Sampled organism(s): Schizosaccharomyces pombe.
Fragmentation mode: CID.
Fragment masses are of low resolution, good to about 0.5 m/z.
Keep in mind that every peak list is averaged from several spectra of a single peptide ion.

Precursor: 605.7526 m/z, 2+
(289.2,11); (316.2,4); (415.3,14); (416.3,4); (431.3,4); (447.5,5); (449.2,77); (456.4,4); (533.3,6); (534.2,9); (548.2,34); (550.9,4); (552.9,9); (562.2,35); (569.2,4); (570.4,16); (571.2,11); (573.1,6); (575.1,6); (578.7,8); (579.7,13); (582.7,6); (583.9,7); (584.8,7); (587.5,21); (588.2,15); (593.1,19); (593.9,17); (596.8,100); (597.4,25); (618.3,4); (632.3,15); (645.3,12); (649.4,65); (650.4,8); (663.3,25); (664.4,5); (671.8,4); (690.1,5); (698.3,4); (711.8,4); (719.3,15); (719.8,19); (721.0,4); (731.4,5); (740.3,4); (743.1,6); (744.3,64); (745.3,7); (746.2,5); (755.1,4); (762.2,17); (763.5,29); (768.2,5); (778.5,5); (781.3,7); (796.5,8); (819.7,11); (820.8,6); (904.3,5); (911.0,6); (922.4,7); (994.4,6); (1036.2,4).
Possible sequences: {"C[Pyro-carbamidomethyl]GVDFTVC[Carbamidomethyl]NR": "99%"}
Theoretical neutral mass: 1209.4907 Da | Intensity explained: 59% | Bond coverage: 5 of 9 | Stretches of unproven order: C1-D4, N9-R10
Explained peaks:
ion	m/z
y2	289.2
y3	449.2
y4	548.2
y5	649.4
y6	796.5
b4	415.3
b5	562.2
b6	663.3
b7	762.2
b8	922.4
y3-H2O	431.3
y5-NH3	632.3
y6-H2O	778.5
b6-H2O	645.3
b7-H2O	744.3
b8-H2O	904.3
y9++ or a5	534.2
parent-H2O++	596.8
b4 iso1	416.3
y5 iso1	650.4
b6 iso1	664.4
b7-H2O iso1	745.3